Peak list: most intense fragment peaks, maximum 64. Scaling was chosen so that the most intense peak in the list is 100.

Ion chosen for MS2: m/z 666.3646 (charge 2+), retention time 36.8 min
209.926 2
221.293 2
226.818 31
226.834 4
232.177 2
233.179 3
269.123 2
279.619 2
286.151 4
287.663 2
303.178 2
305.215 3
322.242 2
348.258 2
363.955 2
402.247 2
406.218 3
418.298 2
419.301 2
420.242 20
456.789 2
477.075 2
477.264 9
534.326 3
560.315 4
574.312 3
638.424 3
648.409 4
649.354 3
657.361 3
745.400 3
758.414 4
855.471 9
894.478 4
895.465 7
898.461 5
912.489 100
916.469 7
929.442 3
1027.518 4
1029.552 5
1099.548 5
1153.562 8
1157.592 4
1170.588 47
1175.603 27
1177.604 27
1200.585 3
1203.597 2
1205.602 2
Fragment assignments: y2 at 303.178, y5 at 560.315, y7 at 758.414, y8 at 855.471, y9 at 912.489, b1 at 420.242, b2 at 477.264, b3 at 574.312, b7 at 916.469, b8 at 1029.552, y2-NH3 at 286.151, y9-H2O at 894.478, y9-NH3 at 895.465, b7-H2O at 898.461, precursor-H2O(2+) at 657.361, intact tag at 305.215
Candidates, best first:
* [TMTpro]-DGPPTGSIQR [very high]
Theoretical neutral mass: 1330.7166 Da; Error: -1.4 ppm; Intensity explained: 47%; Bond coverage: 6 of 9; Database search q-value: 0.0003; Source protein: TolB protein (Bd0632, Q6MQ52); Observed mass: 1330.715 Da

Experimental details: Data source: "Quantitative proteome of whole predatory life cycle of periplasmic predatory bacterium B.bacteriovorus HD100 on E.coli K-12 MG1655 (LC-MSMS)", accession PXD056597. Organism(s): Bdellovibrio bacteriovorus HD100. Enzyme used for proteolysis: trypsin. Recorded on Orbitrap Fusion Lumos.